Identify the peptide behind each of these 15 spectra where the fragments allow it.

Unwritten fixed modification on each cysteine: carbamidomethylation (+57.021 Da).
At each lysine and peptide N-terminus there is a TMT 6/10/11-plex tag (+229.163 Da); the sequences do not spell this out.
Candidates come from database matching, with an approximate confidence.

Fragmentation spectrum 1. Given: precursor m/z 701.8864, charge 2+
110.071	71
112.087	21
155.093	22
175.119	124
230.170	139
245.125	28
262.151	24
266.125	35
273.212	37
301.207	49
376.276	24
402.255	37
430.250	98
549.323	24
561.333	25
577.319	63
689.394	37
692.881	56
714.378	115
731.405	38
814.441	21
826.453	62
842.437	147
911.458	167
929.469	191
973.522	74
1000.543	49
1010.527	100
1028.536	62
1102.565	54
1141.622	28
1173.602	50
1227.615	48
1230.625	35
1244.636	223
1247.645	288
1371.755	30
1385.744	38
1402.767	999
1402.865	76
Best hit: AEFHQSVISR
Estimated confidence: 99%
Bond coverage: 9 of 9; Order not shown by the fragments: none
Fragment matches:
- 110.071: imm. H
- 112.087: imm. R-NH3
- 175.119: y1
- 230.170: tag ion
- 245.125: y2-NH3
- 262.151: y2
- 266.125: int(HQ)
- 273.212: a1
- 301.207: b1
- 402.255: a2
- 430.250: b2
- 549.323: a3
- 561.333: y5
- 577.319: b3
- 689.394: y6
- 692.881: precursor-H2O 2+
- 714.378: b4
- 814.441: a5
- 826.453: y7
- 842.437: b5
- 911.458: b6-H2O
- 929.469: b6
- 973.522: y8
- 1000.543: a7
- 1010.527: b7-H2O
- 1028.536: b7
- 1102.565: y9
- 1141.622: b8
- 1402.767: precursor

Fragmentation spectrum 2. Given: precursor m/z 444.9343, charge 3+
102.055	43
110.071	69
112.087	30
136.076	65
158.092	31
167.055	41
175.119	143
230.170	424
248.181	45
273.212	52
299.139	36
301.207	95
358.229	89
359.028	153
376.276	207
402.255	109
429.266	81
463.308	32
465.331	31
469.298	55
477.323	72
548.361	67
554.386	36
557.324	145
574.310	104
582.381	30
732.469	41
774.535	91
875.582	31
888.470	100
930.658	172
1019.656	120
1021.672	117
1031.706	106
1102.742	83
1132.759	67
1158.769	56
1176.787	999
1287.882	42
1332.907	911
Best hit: QAQVEATK
Estimated confidence: 90%
Bond coverage: 6 of 7; Order not shown by the fragments: V4-E5
Fragment matches:
- 102.055: imm. E
- 230.170: tag ion
- 358.229: b1
- 376.276: y1
- 429.266: b2
- 477.323: y2
- 548.361: y3
- 557.324: b3

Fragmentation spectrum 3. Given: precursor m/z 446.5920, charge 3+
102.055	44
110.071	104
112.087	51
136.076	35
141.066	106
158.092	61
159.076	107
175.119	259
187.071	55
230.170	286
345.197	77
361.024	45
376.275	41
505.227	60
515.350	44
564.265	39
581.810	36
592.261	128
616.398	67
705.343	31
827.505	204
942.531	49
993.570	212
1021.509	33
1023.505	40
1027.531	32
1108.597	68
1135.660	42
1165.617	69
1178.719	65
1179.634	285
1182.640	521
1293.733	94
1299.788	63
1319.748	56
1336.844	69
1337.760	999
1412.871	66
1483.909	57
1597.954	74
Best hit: DCSLTKR
Estimated confidence: 99%
Bond coverage: 5 of 6; Order not shown by the fragments: T5-K6
Fragment matches:
- 112.087: imm. R-NH3
- 158.092: y1-NH3
- 175.119: y1
- 230.170: tag ion
- 345.197: b1
- 505.227: b2
- 515.350: y2-NH3
- 564.265: a3
- 592.261: b3
- 616.398: y3-NH3
- 705.343: b4
- 993.570: y6
- 1337.760: precursor

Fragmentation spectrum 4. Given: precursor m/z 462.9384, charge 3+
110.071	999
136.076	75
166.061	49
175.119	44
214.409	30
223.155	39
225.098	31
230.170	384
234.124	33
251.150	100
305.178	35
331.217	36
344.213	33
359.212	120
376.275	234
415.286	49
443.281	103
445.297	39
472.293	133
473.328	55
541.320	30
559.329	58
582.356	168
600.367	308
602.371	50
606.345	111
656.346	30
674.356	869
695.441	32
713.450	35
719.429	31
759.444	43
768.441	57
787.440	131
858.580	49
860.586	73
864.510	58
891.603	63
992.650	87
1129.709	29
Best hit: ELSDLHSK
Estimated confidence: 99%
Bond coverage: 6 of 7; Order not shown by the fragments: H6-S7
Fragment matches:
- 110.071: imm. H
- 223.155: y2-H2O 2+
- 225.098: int(HS)
- 230.170: tag ion
- 251.150: int(LH)
- 331.217: a1
- 359.212: b1
- 376.275: y1
- 445.297: y2-H2O
- 472.293: b2
- 541.320: b3-H2O
- 559.329: b3
- 582.356: y3-H2O
- 600.367: y3
- 656.346: b4-H2O
- 674.356: b4
- 695.441: y4-H2O
- 713.450: y4
- 759.444: a5
- 787.440: b5

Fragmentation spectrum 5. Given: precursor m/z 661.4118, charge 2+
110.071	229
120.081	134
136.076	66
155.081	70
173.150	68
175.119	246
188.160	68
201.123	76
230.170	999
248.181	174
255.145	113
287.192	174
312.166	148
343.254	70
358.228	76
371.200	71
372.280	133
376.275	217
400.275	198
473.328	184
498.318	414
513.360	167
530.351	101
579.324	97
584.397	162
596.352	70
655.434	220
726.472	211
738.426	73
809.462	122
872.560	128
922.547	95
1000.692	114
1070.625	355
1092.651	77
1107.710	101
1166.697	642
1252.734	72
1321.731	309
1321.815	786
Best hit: GLLAAAPGLGPR
Estimated confidence: 99%
Bond coverage: 7 of 11; Order not shown by the fragments: P7-P11
Fragment matches:
- 175.119: y1
- 230.170: tag ion
- 255.145: y2-NH3
- 287.192: b1
- 312.166: y3-NH3
- 372.280: a2
- 400.275: b2
- 513.360: b3
- 579.324: y6-NH3
- 584.397: b4
- 596.352: y6
- 655.434: b5
- 726.472: b6
- 738.426: y8
- 809.462: y9
- 922.547: y10
- 1321.815: precursor

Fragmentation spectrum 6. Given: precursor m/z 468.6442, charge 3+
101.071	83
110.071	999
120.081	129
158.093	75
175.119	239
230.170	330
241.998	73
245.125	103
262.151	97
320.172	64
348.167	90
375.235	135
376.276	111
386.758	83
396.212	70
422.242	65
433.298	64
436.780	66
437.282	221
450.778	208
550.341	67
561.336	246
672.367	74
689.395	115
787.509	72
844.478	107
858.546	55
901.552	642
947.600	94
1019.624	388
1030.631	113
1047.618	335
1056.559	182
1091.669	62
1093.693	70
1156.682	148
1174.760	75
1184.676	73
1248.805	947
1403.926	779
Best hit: AKEALGK
Estimated confidence: 75%
Could also be: KAEAIGK [15%]
More than one peptide fits the precursor and some of the fragments.
Fragment matches for the first candidate:
- 230.170: tag ion
- 376.276: y1
- 433.298: y2
- 787.509: b3
- 858.546: b4
- 1403.926: precursor

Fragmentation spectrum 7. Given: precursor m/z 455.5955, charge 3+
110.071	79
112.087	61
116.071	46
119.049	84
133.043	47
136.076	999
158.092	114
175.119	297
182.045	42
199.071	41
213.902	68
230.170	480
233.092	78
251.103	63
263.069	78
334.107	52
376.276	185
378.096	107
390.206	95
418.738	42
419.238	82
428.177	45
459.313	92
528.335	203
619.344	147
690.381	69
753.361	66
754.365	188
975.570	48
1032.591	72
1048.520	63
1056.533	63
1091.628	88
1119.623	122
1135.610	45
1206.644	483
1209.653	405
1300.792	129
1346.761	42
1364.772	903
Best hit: MKQEGSAR
Estimated confidence: 90%
Bond coverage: 4 of 7; Order not shown by the fragments: M1-E4
Fragment matches:
- 112.087: imm. R-NH3
- 158.092: y1-NH3
- 175.119: y1
- 230.170: tag ion
- 390.206: y4
- 975.570: b4
- 1032.591: b5
- 1091.628: a6
- 1119.623: b6
- 1364.772: precursor

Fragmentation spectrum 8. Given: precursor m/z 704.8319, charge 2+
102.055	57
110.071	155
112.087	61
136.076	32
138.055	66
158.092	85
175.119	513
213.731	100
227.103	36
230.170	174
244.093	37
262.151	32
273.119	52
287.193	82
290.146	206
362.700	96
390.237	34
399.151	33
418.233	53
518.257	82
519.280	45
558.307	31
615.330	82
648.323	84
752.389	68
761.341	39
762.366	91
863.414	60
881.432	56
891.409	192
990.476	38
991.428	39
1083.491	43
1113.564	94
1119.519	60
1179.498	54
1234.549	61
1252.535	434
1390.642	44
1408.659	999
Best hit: GMTENEVEDR
Estimated confidence: 99%
Bond coverage: 9 of 9; Order not shown by the fragments: none
Fragment matches:
- 102.055: imm. E
- 112.087: imm. R-NH3
- 158.092: y1-NH3
- 175.119: y1
- 230.170: tag ion
- 273.119: y2-NH3
- 287.193: b1
- 290.146: y2
- 390.237: a2
- 418.233: b2
- 518.257: y4
- 519.280: b3
- 648.323: b4
- 761.341: y6
- 762.366: b5
- 863.414: a6
- 891.409: b6
- 990.476: b7
- 991.428: y8
- 1119.519: b8
- 1234.549: b9
- 1408.659: precursor

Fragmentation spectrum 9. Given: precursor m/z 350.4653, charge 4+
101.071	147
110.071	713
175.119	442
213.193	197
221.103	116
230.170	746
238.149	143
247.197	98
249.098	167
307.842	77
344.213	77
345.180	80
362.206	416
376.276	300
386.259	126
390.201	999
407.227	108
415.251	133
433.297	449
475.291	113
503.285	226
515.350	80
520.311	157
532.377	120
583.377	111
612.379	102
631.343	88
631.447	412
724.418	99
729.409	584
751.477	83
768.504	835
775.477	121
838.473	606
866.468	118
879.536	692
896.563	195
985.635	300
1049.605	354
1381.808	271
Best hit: CIQHVKR
Estimated confidence: 99%
Bond coverage: 6 of 6; Order not shown by the fragments: none
Fragment matches:
- 101.071: imm. Q
- 110.071: imm. H
- 175.119: y1
- 230.170: tag ion
- 362.206: a1
- 390.201: b1
- 475.291: a2
- 503.285: b2
- 515.350: y2-NH3
- 532.377: y2
- 631.343: b3
- 631.447: y3
- 751.477: y4-NH3
- 768.504: y4
- 879.536: y5-NH3
- 896.563: y5

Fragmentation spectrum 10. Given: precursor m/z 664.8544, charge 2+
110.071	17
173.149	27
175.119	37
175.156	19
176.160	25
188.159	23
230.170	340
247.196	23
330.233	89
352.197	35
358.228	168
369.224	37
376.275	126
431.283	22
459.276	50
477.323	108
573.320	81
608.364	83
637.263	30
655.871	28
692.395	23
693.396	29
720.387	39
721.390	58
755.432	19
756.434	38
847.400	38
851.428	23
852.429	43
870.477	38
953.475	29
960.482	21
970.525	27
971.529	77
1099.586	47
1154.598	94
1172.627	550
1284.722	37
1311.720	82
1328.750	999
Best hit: CSCPLLPPR
Estimated confidence: 90%
Bond coverage: 4 of 8; Order not shown by the fragments: C1-C3, P4-L5
Fragment matches:
- 175.119: y1
- 230.170: tag ion
- 352.197: y3-NH3
- 369.224: y3
- 637.263: b3
- 847.400: b5
- 960.482: b6
- 1154.598: b8

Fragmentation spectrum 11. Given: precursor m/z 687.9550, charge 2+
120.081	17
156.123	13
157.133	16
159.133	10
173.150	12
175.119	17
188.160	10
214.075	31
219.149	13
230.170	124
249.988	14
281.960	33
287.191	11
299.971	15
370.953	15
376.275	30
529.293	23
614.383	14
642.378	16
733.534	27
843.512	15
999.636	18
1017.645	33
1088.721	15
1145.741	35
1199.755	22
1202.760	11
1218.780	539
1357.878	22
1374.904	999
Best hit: GGANIKK
Estimated confidence: 90%
Bond coverage: 4 of 6; Order not shown by the fragments: G2-N4
Fragment matches:
- 230.170: tag ion
- 287.191: b1
- 376.275: y1
- 529.293: b4
- 614.383: a5
- 642.378: b5
- 733.534: y2
- 999.636: b6
- 1088.721: y6
- 1374.904: precursor

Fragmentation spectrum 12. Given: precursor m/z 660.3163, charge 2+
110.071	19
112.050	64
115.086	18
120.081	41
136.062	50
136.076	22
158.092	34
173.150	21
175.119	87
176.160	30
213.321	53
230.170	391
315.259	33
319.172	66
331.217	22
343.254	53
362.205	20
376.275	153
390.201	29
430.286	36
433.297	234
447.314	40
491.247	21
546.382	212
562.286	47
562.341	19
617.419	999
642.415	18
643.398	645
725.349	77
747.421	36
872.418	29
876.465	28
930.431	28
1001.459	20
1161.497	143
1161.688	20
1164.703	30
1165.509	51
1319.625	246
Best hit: CTAYFEGSR
Estimated confidence: 90%
Bond coverage: 7 of 8; Order not shown by the fragments: G7-S8
Fragment matches:
- 120.081: imm. F
- 136.076: imm. Y
- 158.092: y1-NH3
- 175.119: y1
- 230.170: tag ion
- 319.172: y3
- 362.205: a1
- 390.201: b1
- 491.247: b2
- 562.286: b3
- 725.349: b4
- 872.418: b5
- 930.431: y8
- 1001.459: b6
- 1319.625: precursor

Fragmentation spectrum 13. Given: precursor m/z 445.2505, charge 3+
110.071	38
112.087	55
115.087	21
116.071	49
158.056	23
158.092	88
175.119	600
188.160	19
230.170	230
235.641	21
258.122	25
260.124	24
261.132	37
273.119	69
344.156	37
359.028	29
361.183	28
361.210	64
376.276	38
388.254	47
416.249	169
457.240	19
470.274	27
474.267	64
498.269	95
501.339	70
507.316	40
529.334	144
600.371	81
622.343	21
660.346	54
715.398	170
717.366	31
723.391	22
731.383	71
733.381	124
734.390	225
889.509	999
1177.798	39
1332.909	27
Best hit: MHITDMK
Estimated confidence: 90%
Bond coverage: 6 of 6; Order not shown by the fragments: none
Fragment matches:
- 110.071: imm. H
- 230.170: tag ion
- 361.210: b1
- 376.276: y1
- 470.274: a2
- 498.269: b2
- 507.316: y2
- 622.343: y3
- 723.391: y4

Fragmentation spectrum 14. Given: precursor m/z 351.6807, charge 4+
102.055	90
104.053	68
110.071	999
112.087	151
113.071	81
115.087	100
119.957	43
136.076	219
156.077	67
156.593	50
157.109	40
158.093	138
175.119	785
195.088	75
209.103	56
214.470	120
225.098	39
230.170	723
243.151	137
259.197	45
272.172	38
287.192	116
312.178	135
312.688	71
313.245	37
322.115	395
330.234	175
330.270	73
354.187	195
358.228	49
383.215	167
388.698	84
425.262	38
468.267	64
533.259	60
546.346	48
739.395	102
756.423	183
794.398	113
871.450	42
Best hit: GMDDDRGPRR
Estimated confidence: 99%
Bond coverage: 6 of 9; Order not shown by the fragments: M2-D3, G7-R9
Fragment matches:
- 104.053: imm. M
- 112.087: imm. R-NH3
- 157.109: y1-H2O
- 158.093: y1-NH3
- 175.119: y1
- 214.470: y5 3+
- 230.170: tag ion
- 243.151: y4 2+
- 259.197: a1
- 287.192: b1
- 312.688: y5-NH3 2+
- 468.267: y4-NH3
- 533.259: b3
- 739.395: y6-NH3
- 756.423: y6
- 871.450: y7

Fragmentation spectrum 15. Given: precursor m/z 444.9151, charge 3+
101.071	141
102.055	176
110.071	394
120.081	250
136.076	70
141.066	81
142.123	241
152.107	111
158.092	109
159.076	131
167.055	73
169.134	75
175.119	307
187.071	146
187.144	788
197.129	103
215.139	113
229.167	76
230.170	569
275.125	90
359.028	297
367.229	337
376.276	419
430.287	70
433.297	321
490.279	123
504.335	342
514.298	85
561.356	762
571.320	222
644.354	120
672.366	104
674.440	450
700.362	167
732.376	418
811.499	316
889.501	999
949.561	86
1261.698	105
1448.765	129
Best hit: HFGEEAGK
Estimated confidence: 99%
Bond coverage: 7 of 7; Order not shown by the fragments: none
Fragment matches:
- 102.055: imm. E
- 110.071: imm. H
- 120.081: imm. F
- 230.170: tag ion
- 367.229: b1
- 376.276: y1
- 433.297: y2
- 504.335: y3
- 514.298: b2
- 571.320: b3
- 672.366: a4
- 700.362: b4

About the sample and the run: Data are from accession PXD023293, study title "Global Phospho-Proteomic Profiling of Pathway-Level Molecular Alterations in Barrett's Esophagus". Taxonomy: Homo sapiens. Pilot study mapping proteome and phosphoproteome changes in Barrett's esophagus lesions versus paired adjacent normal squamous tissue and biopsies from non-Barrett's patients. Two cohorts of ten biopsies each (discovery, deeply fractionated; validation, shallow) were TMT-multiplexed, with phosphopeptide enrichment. Digested with trypsin. Note that the instrument was Q Exactive HF-X. The peak lists were processed by MaxQuant, which moves fragments of known charge to their 1+ m/z.